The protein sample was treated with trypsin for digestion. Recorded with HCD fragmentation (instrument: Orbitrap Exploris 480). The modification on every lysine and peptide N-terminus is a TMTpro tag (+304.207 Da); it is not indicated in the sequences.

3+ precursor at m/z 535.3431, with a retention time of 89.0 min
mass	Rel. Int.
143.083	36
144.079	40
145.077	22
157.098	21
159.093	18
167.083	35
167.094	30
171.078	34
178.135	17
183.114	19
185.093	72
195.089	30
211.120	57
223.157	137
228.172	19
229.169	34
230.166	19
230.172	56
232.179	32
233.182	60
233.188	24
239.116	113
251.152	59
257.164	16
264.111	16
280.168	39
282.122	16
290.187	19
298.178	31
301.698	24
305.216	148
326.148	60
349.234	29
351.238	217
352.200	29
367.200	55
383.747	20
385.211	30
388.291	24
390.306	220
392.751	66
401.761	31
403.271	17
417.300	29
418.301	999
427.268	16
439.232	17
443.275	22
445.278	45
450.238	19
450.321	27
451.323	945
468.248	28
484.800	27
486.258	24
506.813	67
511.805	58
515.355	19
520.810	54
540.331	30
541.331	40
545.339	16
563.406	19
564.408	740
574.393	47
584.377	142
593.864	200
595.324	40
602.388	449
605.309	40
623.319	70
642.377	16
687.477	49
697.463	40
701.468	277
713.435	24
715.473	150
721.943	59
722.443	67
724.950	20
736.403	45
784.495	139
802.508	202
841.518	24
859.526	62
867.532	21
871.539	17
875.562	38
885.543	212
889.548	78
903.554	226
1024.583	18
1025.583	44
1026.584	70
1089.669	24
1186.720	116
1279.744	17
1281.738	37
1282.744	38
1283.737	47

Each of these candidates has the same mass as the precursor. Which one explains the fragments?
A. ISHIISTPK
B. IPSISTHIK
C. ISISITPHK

Answer: B (IPSISTHIK).

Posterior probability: 99%
Fragment matches: 451.323 -> y_1+, 564.408 -> y_2+, 701.468 -> y_3+, 351.238 -> y_3++, 401.761 -> y_4++, 889.548 -> y_5+, 445.278 -> y_5++, 1089.669 -> y_7+, 545.339 -> y_7++, 1186.720 -> y_8+, 593.864 -> y_8++, 418.301 -> b_1+, 515.355 -> b_2+, 602.388 -> b_3+, 715.473 -> b_4+, 802.508 -> b_5+, 903.554 -> b_6+, 520.810 -> b_7++, 871.539 -> y_5-H2O+, 584.377 -> b_3-H2O+, 697.463 -> b_4-H2O+, 784.495 -> b_5-H2O+, 885.543 -> b_6-H2O+, 511.805 -> b_7-H2O++, 390.306 -> a_1+, 574.393 -> a_3+, 687.477 -> a_4+, 875.562 -> a_6+, 157.098 -> internal PS-CO, 167.083 -> internal PS-H2O, 185.093 -> internal PS, 211.120 -> internal TH-CO, 223.157 -> internal HI-CO, 239.116 -> internal TH, 251.152 -> internal HI, 280.168 -> internal PSI-H2O, 298.178 -> internal PSI, 326.148 -> internal STH, 352.200 -> internal THI, 385.211 -> internal PSIS, 439.232 -> internal ISTH, 486.258 -> internal PSIST, 623.319 -> internal PSISTH, 305.216 -> cleaved tag